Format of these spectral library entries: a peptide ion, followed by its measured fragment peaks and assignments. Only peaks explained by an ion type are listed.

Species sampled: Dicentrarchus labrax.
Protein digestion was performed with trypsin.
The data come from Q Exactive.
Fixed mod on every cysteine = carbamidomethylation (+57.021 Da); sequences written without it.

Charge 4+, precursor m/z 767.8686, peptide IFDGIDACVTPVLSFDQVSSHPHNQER
229.12 7 int ID
232.11 9 int CV-CO
233.16 29 a2
260.11 13 int CV
261.16 15 b2
286.14 8 int DGI
347.10 7 int DAC
432.22 7 y3
546.26 8 y4
659.66 7 y17+++
661.32 9 b6
683.32 9 y5
732.35 7 b7
780.37 100 y6
790.86 9 y13++
834.38 26 y14++
890.92 24 y15++
892.39 8 b8
917.43 19 y7
988.98 28 y17++
1004.47 10 y8
1039.50 8 y18++
1040.01 11 y18++ isotope
1091.49 31 y9
1190.57 12 y10
1195.57 12 y21-H2O++
1318.63 11 y11
1433.65 6 y12
Probability: 99%

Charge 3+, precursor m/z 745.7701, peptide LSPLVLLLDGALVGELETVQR
175.12 14 y1
183.15 11 int PL-CO
185.16 5 int LV-CO
187.07 5 int GE
201.12 16 b2
211.14 13 int PL
213.16 5 int LV
215.14 8 int EL-CO
229.12 8 int LD
243.13 6 int EL
244.09 13 int DGA
298.18 10 b3
303.18 7 y2
310.21 13 int PLV
357.18 5 int LDGA
397.24 8 int SPLV
399.22 5 int LLDG
402.25 5 y3
411.26 5 b4
423.30 10 int PLVL
503.29 20 y4
510.33 10 b5
536.38 9 int PLVLL
623.41 13 b6
632.33 32 y5
649.46 7 int PLVLLL
736.49 8 b7
874.46 10 y7
913.48 7 y8-H2O
931.48 100 y8
1030.55 30 y9
1092.67 7 b11
1093.67 7 b11 isotope
Probability: 99%

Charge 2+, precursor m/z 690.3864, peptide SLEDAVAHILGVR
102.06 5 imm(E)
110.07 7 imm(H)
158.09 3 y1-NH3
173.13 99 a2
175.12 19 y1
201.12 43 b2
209.10 5 int AH
215.14 3 int LE-CO
243.13 3 int LE
245.08 7 int ED
251.15 3 int HI
286.14 3 int DAV
298.10 5 int EDA-H2O
316.11 11 int EDA
322.19 6 int AHI
330.17 8 b3
331.21 17 y3
347.72 7 y6++
358.16 5 int LED
383.24 6 y7++
415.18 3 int EDAV
427.18 6 b4-H2O
432.78 4 y8++
444.29 27 y4
445.19 13 b4
468.29 9 y9++
488.24 7 a5
498.22 12 b5-H2O
516.23 16 b5
525.81 8 y10++
557.38 27 y5
581.32 7 y11-H2O++
590.33 14 y11++
597.29 3 b6-H2O
615.30 4 b6
646.87 4 y12++
686.34 3 b7
694.44 58 y6
748.44 3 y7-NH3
765.47 100 y7
823.40 8 b8
864.54 40 y8
935.58 22 y9
936.48 4 b9
1050.61 31 y10
1161.63 3 y11-H2O
1179.65 23 y11
Probability: 99%

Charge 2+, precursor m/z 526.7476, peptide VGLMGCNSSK
84.08 10 imm(K-NH3)
86.10 100 imm(L/I)
87.06 3 imm(N)
104.05 10 imm(M)
129.10 23 a2
130.09 5 y1-NH3
143.12 15 int GL-CO
147.11 6 y1
157.10 21 b2
171.11 6 int GL
217.14 7 int LM-CO
218.06 3 int GC
234.14 3 y2
245.13 4 int LM
270.18 18 b3
321.18 4 y3
349.10 3 int MGC
392.16 3 y7++
435.22 6 y4
595.25 4 y5
634.26 2 y6-H2O
652.27 40 y6
783.31 21 y7
953.41 7 y9
Probability: 99%